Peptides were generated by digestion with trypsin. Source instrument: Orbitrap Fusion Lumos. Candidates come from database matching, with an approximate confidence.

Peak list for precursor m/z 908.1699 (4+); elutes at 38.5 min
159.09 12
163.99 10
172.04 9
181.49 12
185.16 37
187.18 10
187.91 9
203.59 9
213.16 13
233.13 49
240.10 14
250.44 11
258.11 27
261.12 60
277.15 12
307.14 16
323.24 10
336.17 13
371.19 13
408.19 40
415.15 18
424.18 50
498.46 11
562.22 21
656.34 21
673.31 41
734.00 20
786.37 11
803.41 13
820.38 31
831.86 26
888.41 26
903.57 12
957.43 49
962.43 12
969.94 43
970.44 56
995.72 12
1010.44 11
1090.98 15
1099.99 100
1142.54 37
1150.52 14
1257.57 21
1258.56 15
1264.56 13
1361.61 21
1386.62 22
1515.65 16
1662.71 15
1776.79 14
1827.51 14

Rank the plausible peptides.
VIEQWFGGGQDLTPYYLFEEDGKHFHQTC[Carbamidomethyl]K
Est. probability: 99%

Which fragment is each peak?
| m/z | ion |
|---|---|
| 159.09 | imm. W |
| 185.16 | a2 |
| 213.16 | b2 |
| 233.13 | internal PY-CO |
| 240.10 | internal EQ-H2O |
| 258.11 | internal EQ |
| 261.12 | internal PY |
| 277.15 | internal YL |
| 307.14 | y2 |
| 371.19 | internal IEQ |
| 408.19 | y3 |
| 424.18 | internal PYY |
| 656.34 | b5 |
| 673.31 | y5 |
| 786.37 | b6-NH3 |
| 803.41 | b6 |
| 820.38 | y6 |
| 831.86 | y13 2+ |
| 888.41 | y14 2+ |
| 957.43 | y7 |
| 969.94 | y15 2+ |
| 970.44 | y15 2+ isotope |
| 1090.98 | y17-H2O 2+ |
| 1099.99 | y17 2+ |
| 1142.54 | y9 |
| 1150.52 | y18 2+ |
| 1257.57 | y10 |
| 1264.56 | y20 2+ |
| 1386.62 | y11 |
| 1515.65 | y12 |
| 1662.71 | y13 |